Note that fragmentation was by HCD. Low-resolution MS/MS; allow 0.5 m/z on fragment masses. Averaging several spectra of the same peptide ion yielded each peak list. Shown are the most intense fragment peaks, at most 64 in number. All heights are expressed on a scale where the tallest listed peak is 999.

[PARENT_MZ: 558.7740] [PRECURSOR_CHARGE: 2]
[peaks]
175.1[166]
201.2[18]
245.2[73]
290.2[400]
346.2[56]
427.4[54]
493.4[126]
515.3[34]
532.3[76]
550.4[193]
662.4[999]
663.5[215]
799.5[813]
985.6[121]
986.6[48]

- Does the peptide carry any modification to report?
  No, nothing to report.

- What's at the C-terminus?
  It is arginine (R).

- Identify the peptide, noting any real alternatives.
  MWHIWSTR [99%]

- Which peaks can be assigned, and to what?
  * 662.4 = y(5)
* 799.5 = y(6)
* 290.2 = a(2)
* 663.5 = y(5) M+1
* 175.1 = y(1)
* 493.4 = y(7)^2
* 985.6 = y(7)
* 532.3 = y(4)-17
* 346.2 = y(3)-17
* 427.4 = a(3)
* 986.6 = y(7) M+1